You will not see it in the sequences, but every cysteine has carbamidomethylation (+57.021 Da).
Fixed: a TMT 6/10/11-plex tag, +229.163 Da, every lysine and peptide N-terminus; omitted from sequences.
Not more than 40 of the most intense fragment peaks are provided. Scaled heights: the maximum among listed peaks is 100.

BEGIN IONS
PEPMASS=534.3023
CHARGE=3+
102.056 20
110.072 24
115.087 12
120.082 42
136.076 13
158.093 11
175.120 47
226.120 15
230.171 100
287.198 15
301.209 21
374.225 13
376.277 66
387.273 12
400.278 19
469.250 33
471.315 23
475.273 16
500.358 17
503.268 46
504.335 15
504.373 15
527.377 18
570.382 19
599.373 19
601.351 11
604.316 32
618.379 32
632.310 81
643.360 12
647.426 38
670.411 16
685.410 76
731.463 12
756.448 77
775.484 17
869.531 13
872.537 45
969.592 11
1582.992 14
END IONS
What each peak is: 175.12 [y1], 387.27 [y3], 500.36 [y4], 647.43 [y5], 775.48 [y6], 872.54 [y7], 969.59 [y8], 374.23 [b2], 503.27 [b3], 632.31 [b4], 158.09 [y1-NH3], 475.27 [a3], 604.32 [a4], 102.06 [immonium E], 120.08 [immonium F], 230.17 [whole tag]
Peptide: GSEEPPQFIVLR (0.99)
Mods: only the fixed ones | Calculated mass: 1599.8823 Da | Error: +1.7 ppm | Intensity explained: 48% | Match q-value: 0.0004 | Taxon: Cupriavidus necator | Stretches of unproven order: G1-S2, V10-L11

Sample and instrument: Organism(s): Cupriavidus necator H16. Conditions of this sample: strain: H16; material: cells. Proteins were digested with trypsin. The peptides were measured on Q Exactive. Note that fragments of known charge are reported as if singly charged.